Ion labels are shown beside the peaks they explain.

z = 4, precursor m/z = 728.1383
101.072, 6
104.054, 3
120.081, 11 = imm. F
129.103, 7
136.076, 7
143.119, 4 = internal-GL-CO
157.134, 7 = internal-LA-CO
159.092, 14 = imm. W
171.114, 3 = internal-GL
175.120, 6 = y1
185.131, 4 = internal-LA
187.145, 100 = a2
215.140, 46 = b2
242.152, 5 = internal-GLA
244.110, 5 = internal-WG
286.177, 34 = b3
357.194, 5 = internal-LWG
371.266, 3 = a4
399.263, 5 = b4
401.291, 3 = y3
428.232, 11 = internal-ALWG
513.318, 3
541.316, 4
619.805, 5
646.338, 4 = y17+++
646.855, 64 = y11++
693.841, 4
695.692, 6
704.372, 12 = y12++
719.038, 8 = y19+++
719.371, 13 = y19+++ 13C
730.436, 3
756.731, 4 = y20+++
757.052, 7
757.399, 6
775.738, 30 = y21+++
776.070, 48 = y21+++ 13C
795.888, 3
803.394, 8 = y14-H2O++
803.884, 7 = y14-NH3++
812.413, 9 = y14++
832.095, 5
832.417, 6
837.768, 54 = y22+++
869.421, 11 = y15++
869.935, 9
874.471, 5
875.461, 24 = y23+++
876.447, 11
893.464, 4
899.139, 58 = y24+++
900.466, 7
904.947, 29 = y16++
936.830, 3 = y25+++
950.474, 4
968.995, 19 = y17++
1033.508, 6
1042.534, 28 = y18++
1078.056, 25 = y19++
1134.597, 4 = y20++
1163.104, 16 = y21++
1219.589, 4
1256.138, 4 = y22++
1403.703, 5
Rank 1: TLALWGLAFKANTDDVRDASSFELIR, confident, 99%
Modified residues: none
Elemental formula: C131H205N35O40
Intensity explained: 85%
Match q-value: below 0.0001
Protein match: UDP-glucose 6-dehydrogenase (C3Y92_12650, A0A4P6I2H5)
Measured neutral mass: 2908.524 Da
Order not fixed by the main ion series: T13-D14, V16-E23

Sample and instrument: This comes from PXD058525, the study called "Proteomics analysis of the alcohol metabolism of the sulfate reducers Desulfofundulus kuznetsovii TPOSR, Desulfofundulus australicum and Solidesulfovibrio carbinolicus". The sample: material: cells; genotype: wild type; treatment: electron donor: ethanol; dose: 20 mM; medium: sulfate basal medium with cobalt and vitamin B12; time: mid-exponential phase. Protease for the digest: trypsin. Acquisition details: instrument Orbitrap Exploris 480, fragmentation HCD.